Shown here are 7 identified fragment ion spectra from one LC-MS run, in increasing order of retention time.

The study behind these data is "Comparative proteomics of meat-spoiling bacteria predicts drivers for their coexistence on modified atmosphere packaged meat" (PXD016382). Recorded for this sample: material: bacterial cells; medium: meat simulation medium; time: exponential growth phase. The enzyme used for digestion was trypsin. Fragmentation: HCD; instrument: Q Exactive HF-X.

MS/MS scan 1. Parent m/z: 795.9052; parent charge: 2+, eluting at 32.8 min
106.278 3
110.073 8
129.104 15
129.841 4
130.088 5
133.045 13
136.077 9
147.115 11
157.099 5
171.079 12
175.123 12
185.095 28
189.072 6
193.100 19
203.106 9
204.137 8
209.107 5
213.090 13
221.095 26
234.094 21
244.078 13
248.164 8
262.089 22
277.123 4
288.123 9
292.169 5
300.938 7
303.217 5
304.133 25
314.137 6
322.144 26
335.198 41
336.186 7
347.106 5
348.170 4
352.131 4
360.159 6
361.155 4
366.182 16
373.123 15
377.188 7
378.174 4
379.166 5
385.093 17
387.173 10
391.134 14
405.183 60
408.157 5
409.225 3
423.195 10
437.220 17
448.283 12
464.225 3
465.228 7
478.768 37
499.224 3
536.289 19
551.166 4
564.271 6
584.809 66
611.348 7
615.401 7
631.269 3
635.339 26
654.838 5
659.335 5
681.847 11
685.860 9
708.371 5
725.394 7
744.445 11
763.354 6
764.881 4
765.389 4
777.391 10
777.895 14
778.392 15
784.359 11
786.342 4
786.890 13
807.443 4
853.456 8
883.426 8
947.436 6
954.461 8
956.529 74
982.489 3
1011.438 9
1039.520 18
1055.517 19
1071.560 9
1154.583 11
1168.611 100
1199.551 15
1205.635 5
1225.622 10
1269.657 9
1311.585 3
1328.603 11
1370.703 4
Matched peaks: y1+ = 175.123, y2+ = 303.217, y5+ = 615.401, y6+ = 744.445, y8+ = 956.529, y8++ = 478.768, y9+ = 1071.560, y10+ = 1168.611, y10++ = 584.809, y11+ = 1269.657, y11++ = 635.339, y12+ = 1370.703, y12++ = 685.860, b2+ = 221.095, b3+ = 322.144, b4+ = 423.195, b3-H2O+ = 304.133, b4-H2O+ = 405.183, a2+ = 193.100, p-H2O++ = 786.890, int PD-CO = 185.095, int TT = 203.106, int PD = 213.090, int TPD = 314.137, imm. Y = 136.077
Potential peptides: {"GYTTPDPDEAQIKR": 0.99}
Chemical formula: C68H107N19O25 | Protein match: DeoR/GlpR transcriptional regulator (fruR, A0A1D2KVH2)

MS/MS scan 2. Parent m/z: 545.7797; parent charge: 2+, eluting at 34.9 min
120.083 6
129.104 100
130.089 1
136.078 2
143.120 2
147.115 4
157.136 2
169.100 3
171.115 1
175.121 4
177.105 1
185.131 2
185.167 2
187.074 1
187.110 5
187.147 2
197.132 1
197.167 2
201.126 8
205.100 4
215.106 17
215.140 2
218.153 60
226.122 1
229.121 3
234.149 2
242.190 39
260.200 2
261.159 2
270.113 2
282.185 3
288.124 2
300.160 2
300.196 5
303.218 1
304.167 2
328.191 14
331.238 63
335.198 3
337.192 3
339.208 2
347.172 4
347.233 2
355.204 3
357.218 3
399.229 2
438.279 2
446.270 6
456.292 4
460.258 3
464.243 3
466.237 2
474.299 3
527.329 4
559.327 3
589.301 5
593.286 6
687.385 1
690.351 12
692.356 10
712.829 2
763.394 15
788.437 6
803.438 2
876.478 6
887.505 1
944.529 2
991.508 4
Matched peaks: y1+ = 175.121, y3+ = 347.172, y4+ = 460.258, y5+ = 589.301, y6+ = 690.351, y7+ = 803.438, b2+ = 187.074, b3+ = 288.124, b3-H2O+ = 270.113
Potential peptides: {"EGTITEIGDR": 0.90}
Chemical formula: C44H75N13O19
Likely also present: VDIAVEETSK/2 at m/z 545.80, with y1+ = 147.115, b2+ = 215.106, y2+ = 234.149, b3+ = 328.191, y3+ = 335.198, b4+ = 399.229, y4+ = 464.243, y5+ = 593.286, y6+ = 692.356, y7+ = 763.394, y8+ = 876.478, y9+ = 991.508

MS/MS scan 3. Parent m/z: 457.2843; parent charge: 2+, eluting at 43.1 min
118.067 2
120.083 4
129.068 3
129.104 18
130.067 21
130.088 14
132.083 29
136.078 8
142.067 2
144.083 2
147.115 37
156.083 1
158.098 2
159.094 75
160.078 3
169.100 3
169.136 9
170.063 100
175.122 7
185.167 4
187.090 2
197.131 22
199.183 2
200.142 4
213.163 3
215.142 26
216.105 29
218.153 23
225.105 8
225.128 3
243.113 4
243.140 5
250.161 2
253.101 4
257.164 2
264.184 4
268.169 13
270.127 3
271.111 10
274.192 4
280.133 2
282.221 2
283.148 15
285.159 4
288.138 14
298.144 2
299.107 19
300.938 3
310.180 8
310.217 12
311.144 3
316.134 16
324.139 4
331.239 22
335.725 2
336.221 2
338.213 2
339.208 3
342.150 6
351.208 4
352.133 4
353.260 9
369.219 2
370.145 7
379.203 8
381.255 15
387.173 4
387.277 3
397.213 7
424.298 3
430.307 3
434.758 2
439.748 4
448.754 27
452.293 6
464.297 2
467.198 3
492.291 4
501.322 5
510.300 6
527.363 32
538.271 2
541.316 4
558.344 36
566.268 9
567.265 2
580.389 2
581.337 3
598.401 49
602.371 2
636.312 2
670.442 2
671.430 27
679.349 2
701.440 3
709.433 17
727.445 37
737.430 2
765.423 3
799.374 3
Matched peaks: y1+ = 175.122, y2+ = 274.192, y3+ = 387.277, y4+ = 501.322, y5+ = 558.344, y6+ = 671.430, y6++ = 336.221, b2+ = 243.140, y2-NH3+ = 257.164, y5-NH3+ = 541.316, b2-H2O+ = 225.128, b3-H2O+ = 338.213, a2+ = 215.142
Potential peptides: {"EIIGNIVR": 0.90}
Chemical formula: C40H72N12O12 | Protein match: Polyribonucleotide nucleotidyltransferase (pnp, A0A1D2KHP7)
Likely also present: WEAPVIAK/2 at m/z 457.27, with y1+ = 147.115, y2+ = 218.153, b2+ = 316.134, y3+ = 331.239, b3+ = 387.173, y4+ = 430.307, y5+ = 527.363, y6+ = 598.401, y7+ = 727.445

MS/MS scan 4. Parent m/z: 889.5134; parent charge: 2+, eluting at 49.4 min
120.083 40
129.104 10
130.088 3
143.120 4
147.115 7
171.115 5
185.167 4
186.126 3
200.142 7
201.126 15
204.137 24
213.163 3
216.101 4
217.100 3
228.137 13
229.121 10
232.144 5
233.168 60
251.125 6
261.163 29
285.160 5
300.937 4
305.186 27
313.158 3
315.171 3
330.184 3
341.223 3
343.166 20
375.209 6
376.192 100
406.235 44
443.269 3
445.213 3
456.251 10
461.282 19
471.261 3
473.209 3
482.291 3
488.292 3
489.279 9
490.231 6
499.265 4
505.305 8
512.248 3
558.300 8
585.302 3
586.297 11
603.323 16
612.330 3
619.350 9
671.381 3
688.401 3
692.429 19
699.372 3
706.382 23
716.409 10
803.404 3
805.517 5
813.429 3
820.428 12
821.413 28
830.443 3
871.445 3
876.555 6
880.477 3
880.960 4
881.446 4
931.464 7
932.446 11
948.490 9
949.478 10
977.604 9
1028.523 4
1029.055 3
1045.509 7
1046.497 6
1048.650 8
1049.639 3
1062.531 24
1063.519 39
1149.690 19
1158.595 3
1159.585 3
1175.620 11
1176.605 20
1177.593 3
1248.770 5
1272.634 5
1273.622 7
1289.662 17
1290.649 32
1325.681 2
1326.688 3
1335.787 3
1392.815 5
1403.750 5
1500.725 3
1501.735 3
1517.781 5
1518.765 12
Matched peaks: y2+ = 232.144, y4+ = 482.291, y6+ = 692.429, y7+ = 805.517, y8+ = 876.555, y9+ = 977.604, y10+ = 1048.650, y11+ = 1149.690, y12+ = 1248.770, y13+ = 1335.787, y14+ = 1392.815, b2+ = 171.115, b3+ = 285.160, y14-NH3++ = 688.401, b6-H2O+ = 512.248, a2+ = 143.120
Potential peptides: {"AVNTGSVTATALPIHIGR": 0.90}
Chemical formula: C77H132N24O24
Likely also present: FIDINLNQNSNVTTGK/2 at m/z 889.47, with y1+ = 147.115, y2+ = 204.137, b2+ = 261.163, y3+ = 305.186, b3+ = 376.192, y4+ = 406.235, b4+ = 489.279, y5+ = 505.305, b5+ = 603.323, y6+ = 619.350, y7+ = 706.382, b6+ = 716.409, y8+ = 820.428, y9+ = 948.490, y10+ = 1062.531, b10+ = 1159.585, y11+ = 1175.620, y12+ = 1289.662, y14+ = 1517.781

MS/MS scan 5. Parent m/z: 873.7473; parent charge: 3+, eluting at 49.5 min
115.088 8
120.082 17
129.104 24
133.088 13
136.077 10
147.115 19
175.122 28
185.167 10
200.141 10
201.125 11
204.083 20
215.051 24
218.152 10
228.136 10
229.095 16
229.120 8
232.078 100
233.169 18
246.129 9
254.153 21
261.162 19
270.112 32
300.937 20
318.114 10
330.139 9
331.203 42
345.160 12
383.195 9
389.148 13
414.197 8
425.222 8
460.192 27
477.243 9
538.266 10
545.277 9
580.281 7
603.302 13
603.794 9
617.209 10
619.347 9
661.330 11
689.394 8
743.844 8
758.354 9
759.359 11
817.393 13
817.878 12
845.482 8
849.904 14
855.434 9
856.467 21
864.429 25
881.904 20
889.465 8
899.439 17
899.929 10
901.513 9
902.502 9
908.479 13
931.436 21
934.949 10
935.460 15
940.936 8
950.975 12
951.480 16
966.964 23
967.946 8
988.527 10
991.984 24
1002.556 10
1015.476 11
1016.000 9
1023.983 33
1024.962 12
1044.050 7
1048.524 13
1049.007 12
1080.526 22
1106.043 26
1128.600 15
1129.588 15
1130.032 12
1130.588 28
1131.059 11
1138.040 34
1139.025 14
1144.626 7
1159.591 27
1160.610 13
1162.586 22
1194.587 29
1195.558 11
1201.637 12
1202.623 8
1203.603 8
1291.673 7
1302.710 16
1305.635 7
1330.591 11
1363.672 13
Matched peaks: y1+ = 147.115, y2+ = 218.152, y12++ = 743.844, y13++ = 817.393, y14++ = 881.904, y15++ = 931.436, y16++ = 966.964, y17++ = 1023.983, y18++ = 1080.526, y19++ = 1138.040, y20++ = 1194.587, b2+ = 232.078, b3+ = 345.160, b4+ = 460.192, b7+ = 758.354, y1-H2O+ = 129.104, y2-H2O+ = 200.141, y2-NH3+ = 201.125, y14-CH4SO++ = 849.904, y15-CH4SO++ = 899.439, y17-CH4SO++ = 991.984, y17-NH3++ = 1015.476, y18-CH4SO++ = 1048.524, y19-CH4SO++ = 1106.043, y20-CH4SO++ = 1162.586, a2+ = 204.083, imm. F = 120.082
Potential peptides: {"AC(cam)IDLNAVEFNRPM(ox)EETM(ox)TFAK": 0.90}
Chemical formula: C111H175N29O38S3 | Protein match: 5-dehydro-2-deoxygluconokinase (iolC, A0A1D2KH85)

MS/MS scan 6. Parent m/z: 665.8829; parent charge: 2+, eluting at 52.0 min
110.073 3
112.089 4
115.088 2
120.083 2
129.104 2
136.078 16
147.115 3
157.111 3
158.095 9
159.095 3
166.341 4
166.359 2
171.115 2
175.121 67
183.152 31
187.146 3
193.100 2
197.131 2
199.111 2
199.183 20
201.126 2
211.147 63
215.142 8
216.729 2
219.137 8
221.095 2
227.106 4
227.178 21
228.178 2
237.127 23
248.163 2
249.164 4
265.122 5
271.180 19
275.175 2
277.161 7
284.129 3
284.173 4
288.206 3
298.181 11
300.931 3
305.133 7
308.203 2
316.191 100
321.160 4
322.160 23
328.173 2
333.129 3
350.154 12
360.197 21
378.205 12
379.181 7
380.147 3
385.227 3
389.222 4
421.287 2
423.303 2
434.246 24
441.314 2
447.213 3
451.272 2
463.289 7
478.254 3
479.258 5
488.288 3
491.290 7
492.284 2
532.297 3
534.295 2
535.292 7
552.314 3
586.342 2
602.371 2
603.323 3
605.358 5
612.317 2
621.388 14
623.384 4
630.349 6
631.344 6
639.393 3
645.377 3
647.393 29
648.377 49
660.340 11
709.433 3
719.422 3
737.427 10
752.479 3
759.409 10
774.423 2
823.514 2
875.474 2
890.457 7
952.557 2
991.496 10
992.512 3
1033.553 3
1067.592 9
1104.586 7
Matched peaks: y1+ = 147.115, y3+ = 275.175, y4+ = 389.222, y5+ = 488.288, y6+ = 603.323, y7+ = 660.340, y8+ = 759.409, y9+ = 890.457, y10+ = 991.496, y11+ = 1104.586, b2+ = 227.178, b4+ = 441.314, y1-H2O+ = 129.104, y7-NH3++ = 322.160, b4-H2O+ = 423.303, a2+ = 199.183
Potential peptides: {"LIITMVGDVNAGK": 0.90}
Chemical formula: C58H103N15O18S

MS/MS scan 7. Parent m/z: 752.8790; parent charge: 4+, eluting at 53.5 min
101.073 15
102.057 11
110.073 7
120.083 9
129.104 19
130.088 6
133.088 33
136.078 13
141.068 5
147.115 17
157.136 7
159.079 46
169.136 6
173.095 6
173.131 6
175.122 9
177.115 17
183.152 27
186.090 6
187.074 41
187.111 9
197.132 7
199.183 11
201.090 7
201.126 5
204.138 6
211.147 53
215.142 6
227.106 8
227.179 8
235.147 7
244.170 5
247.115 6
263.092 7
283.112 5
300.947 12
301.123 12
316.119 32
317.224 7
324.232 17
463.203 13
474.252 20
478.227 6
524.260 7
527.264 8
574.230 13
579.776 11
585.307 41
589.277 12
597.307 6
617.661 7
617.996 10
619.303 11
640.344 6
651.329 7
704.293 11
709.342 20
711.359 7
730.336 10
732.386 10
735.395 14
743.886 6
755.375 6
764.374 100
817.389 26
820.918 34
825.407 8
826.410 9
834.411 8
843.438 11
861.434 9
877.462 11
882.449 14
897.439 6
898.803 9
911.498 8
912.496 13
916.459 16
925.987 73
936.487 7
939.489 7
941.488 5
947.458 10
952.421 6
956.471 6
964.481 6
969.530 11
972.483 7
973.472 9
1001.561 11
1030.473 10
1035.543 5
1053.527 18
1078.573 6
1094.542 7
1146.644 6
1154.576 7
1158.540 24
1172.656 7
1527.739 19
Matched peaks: y1+ = 175.122, y4+ = 474.252, y5+ = 589.277, y7+ = 817.389, y8+ = 916.459, y9+ = 1053.527, y9++ = 527.264, y10+ = 1154.576, y11++ = 651.329, y13+ = 1527.739, y13++ = 764.374, y14++ = 820.918, y15++ = 877.462, y16++ = 925.987, y16+++ = 617.661, y25+++ = 941.488, b2+ = 187.074, b3+ = 316.119, b5+ = 585.307, b8+ = 826.410, b10+ = 1030.473, b11+ = 1158.540, b11++ = 579.776, y13-H2O++ = 755.375, b9-H2O++ = 478.227, b11-CH4SO+ = 1094.542, b14-H2O++ = 732.386, a2+ = 159.079, int AE-CO = 173.095, int PL-CO = 183.152, int GQ = 186.090, int LL-CO = 199.183, int AE = 201.090, int PL = 211.147, int PE = 227.106, int LL = 227.179, int PLL = 324.232, int PEFTHV = 711.359, imm. Q = 101.073, imm. E = 102.057, imm. H = 110.073, imm. F = 120.083, y16+++ M+1 = 617.996
Potential peptides: {"DAEIRPGSM(ox)GQPLLPEFTHVIDDNGQR": 0.99}
Chemical formula: C128H202N38O44S